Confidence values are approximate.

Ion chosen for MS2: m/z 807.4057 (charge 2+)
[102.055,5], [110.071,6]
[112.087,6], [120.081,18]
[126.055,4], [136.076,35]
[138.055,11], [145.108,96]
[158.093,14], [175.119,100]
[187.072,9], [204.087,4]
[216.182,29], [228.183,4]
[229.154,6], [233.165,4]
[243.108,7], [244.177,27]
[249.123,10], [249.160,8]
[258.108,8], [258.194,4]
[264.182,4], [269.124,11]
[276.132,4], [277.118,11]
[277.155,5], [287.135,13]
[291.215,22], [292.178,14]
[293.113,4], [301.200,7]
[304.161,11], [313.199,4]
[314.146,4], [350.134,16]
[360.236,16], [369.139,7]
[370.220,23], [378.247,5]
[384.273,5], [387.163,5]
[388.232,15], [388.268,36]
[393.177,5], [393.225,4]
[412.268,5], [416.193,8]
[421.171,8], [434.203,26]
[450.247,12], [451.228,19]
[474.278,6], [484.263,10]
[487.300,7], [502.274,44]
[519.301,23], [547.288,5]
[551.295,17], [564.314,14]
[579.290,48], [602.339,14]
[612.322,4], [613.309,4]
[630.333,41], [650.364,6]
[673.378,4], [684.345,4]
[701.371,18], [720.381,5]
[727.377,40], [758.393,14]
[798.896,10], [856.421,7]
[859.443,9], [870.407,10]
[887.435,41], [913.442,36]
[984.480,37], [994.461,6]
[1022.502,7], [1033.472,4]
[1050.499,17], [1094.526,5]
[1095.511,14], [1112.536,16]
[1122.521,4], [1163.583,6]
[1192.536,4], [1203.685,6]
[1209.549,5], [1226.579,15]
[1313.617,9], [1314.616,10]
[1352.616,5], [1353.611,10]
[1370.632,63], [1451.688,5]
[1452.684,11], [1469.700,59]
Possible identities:
1. (itraq4)-VGSNQAGEYIFER: 99%
Monoisotopic mass: 1612.7967 Da
Share of listed intensity explained: 74%
Backbone bonds with an ion: 12 of 12
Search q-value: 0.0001
Protein: Methylmalonate-semialdehyde/malonate-semialdehyde dehydrogenase [acylating], mitochondrial (Aldh6a1, Q9EQ20)
Residues: 260-272
Order taken from the database: none
Peak annotations:
  175.119 y1+
  304.161 y2+
  451.228 y3+
  564.314 y4+
  727.377 y5+
  856.421 y6+
  913.442 y7+
  984.480 y8+
  1112.536 y9+
  1226.579 y10+
  1313.617 y11+
  1370.632 y12+
  244.177 b1+
  301.200 b2+
  388.232 b3+
  502.274 b4+
  630.333 b5+
  701.371 b6+
  758.393 b7+
  887.435 b8+
  1050.499 b9+
  1163.583 b10+
  158.093 y1-NH3+
  287.135 y2-NH3+
  434.203 y3-NH3+
  547.288 y4-NH3+
  1094.526 y9-H2O+
  1095.511 y9-NH3+
  1209.549 y10-NH3+
  1352.616 y12-H2O+
  1353.611 y12-NH3+
  370.220 b3-H2O+
  484.263 b4-H2O+
  612.322 b5-H2O+
  613.309 b5-NH3+
  684.345 b6-NH3+
  870.407 b8-NH3+
  1033.472 b9-NH3+
  216.182 a1+
  360.236 a3+
  474.278 a4+
  602.339 a5+
  673.378 a6+
  859.443 a8+
  1022.502 a9+
  798.896 precursor-NH3++
  187.072 GE internal
  243.108 NQ internal
  249.123 FE-CO internal
  249.160 YI-CO internal
  258.108 AGE internal
  277.118 FE internal
  277.155 YI internal
  293.113 EY internal
  314.146 NQA internal
  350.134 GEY internal
  387.163 GSNQ internal
  421.171 AGEY internal
  102.055 immonium E
  112.087 immonium R-NH3
  120.081 immonium F
  136.076 immonium Y
  145.108 tag ion
  1314.616 y11+ isotope

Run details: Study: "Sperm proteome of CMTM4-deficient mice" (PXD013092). Sample origin: Mus musculus. Cmtm4 knockout mice made by CRISPR-Cas9 show male infertility. Sperm proteins from pooled knockout and wild-type mice were compared by iTRAQ-labelled quantitative proteomics. Sample conditions: material: sperm; itraq mix: Cmtm4 knockout and wild type. Protease for the digest: trypsin. The data come from Q Exactive.